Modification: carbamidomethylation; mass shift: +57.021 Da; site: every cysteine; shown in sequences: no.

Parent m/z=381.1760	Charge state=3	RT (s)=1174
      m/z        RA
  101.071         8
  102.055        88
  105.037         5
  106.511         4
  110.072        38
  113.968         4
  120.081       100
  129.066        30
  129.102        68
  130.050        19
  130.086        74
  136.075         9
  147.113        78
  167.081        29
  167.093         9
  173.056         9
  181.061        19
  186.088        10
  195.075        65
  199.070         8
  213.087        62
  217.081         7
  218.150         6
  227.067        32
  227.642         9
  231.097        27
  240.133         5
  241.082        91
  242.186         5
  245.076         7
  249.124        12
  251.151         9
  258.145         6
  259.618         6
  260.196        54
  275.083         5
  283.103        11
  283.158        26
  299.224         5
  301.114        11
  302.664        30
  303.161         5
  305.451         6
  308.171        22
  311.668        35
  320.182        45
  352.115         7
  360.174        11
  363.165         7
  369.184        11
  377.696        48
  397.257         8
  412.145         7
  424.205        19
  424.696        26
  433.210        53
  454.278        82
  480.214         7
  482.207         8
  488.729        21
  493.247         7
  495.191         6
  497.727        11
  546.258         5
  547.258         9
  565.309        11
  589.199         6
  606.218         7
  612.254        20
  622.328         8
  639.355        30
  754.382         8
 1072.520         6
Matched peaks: 101.07: imm Q | 102.06: a1+ | 110.07: imm H | 129.10: y1-H2O+ | 130.09: y1-NH3+ | 147.11: y1+ | 173.06: int(N[Deamidated]G) | 186.09: int(GQ) | 217.08: int(EN[Deamidated]-CO) | 227.07: int(EN[Deamidated]-H2O) | 227.64: y4++ | 231.10: a2+ | 241.08: b2-H2O+ | 242.19: y2-H2O+ | 245.08: int(EN[Deamidated]) | 251.15: int(HL) | 260.20: y2+ | 283.16: y5-NH3++ | 301.11: int(N[Deamidated]GQ) | 308.17: int(GHL) | 311.67: y6-NH3++ | 320.18: y6++ | 369.18: y7-NH3++ | 377.70: y7++ | 397.26: y3+ | 433.21: y8-H2O++ | 454.28: y4+ | 497.73: y9-H2O++ | 565.31: y5-NH3+ | 622.33: y6-NH3+ | 639.36: y6+ | 754.38: y7+
Peptide call: EEEN[Deamidated]GQGHLK
Certainty: 99%
Not ruled out: none in contention
Modified residues: deamidation on N4
Elemental formula: C46H72N14O20
Error: +1.3 ppm
Intensity explained: 62%
Bond coverage: 6 of 9
Source protein: Phosphorylated adapter RNA export protein (PHAX, Q9H814)
Residues: 189-198
Precursor neutral mass: 1140.506 Da

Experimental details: Sample source (organism): Homo sapiens. Sample conditions: material: colorectal tissue, microdissected cells (FFPE); clinical group: adenoma. Protease used: trypsin. Spectra were acquired by HCD fragmentation.